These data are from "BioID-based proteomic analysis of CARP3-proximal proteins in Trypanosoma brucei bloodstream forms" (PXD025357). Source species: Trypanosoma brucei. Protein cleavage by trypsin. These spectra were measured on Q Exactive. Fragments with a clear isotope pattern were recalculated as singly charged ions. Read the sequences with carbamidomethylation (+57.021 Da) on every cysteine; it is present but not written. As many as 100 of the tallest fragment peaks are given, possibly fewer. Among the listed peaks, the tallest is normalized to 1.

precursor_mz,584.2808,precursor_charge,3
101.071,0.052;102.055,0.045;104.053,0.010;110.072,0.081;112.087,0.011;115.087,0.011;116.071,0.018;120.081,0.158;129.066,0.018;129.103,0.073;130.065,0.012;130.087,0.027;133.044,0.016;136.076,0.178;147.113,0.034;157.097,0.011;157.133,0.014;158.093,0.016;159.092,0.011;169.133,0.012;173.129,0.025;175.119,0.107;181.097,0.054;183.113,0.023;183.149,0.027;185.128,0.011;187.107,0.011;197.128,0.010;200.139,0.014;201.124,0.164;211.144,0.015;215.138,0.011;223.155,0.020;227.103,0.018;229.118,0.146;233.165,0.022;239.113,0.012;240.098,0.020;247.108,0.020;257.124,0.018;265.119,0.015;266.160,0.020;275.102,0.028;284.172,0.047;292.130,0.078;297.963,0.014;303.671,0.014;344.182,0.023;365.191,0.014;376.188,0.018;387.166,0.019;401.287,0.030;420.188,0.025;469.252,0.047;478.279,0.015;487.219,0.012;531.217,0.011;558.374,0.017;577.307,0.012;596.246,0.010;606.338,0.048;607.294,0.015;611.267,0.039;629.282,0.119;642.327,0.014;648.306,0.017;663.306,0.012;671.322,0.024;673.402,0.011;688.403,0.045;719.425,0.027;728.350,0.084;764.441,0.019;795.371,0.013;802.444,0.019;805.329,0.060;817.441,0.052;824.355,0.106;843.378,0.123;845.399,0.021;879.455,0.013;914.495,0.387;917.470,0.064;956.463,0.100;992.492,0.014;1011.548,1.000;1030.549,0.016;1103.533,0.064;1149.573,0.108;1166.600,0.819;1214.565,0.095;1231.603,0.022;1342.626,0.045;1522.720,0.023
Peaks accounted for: 147.113: y1, 284.172: y2, 469.252: y4, 629.282: y5, 728.350: y6, 843.378: y7, 956.463: y8, 1103.533: y9, 1522.720: y12, 229.118: b2, 648.306: b5, 795.371: b6, 129.103: y1-H2O, 130.087: y1-NH3, 266.160: y2-H2O, 1214.565: y10-NH3, 607.294: y10-H2O++, 1342.626: y11-NH3, 671.322: y11-H2O++, 201.124: a2, 376.188: internal FLD, 420.188: internal YQQ, 101.071: Q immonium, 102.055: E immonium, 110.072: H immonium, 120.081: F immonium, 133.044: C(cam) immonium, 136.076: Y immonium
Leading candidate: VEYQQFLDVCGQHK (99%)
Molecular formula: C77H115N21O24S
Calculated monoisotopic mass: 1749.8145 Da
Intensity explained: 33%
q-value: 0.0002
Precursor neutral mass: 1749.821 Da
Order not shown by the fragments: V1-E2, Y3-Q5, G11-Q12